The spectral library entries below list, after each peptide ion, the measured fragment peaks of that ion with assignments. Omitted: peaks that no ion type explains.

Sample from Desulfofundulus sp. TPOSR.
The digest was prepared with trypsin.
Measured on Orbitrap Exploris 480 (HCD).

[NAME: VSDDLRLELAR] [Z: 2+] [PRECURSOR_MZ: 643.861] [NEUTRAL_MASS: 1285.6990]
# Ion m/z;abundance;assignment
112.088;3;imm R-NH3
159.114;4;a2
175.120;32;y1
187.109;4;b2
215.140;13;int LE-CO
243.135;4;int LE
359.243;10;y3
435.782;100;y7 2+
488.286;4;y4
493.295;37;y8 2+
550.807;4;y9 2+
594.323;3;y10 2+
601.369;8;y5
634.854;20;prec-H2O 2+
686.350;3;b6
928.483;11;b8
968.556;4;y8-NH3
1041.575;6;b9
1083.583;8;y9-NH3
1084.593;9;y9-NH3 M+1
1112.597;15;b10
1170.609;16;y10-NH3
//
Match probability: 99%

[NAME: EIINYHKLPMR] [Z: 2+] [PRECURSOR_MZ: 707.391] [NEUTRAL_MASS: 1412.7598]
# Ion m/z;abundance;assignment
110.072;25;imm H
136.076;9;imm Y
175.119;35;y1
215.140;53;a2
228.136;16;int IN
243.134;49;b2
266.162;8;int HK
391.231;18;y6 2+
403.213;72;y3
470.262;12;b4
472.763;13;y7 2+
516.297;53;y4
529.782;31;y8 2+
577.812;16;y9-NH3 2+
586.326;74;y9 2+
633.323;9;b5
642.870;14;y10 2+
644.393;56;y5
698.383;100;prec-H2O 2+
770.384;13;b6
781.453;75;y6
898.481;14;b7
944.507;36;y7
993.563;13;b8-H2O
994.543;8;b8-NH3
1011.562;17;b8
1041.534;14;y8-NH3
1058.562;71;y8
1171.643;34;y9
//
Match probability: 99%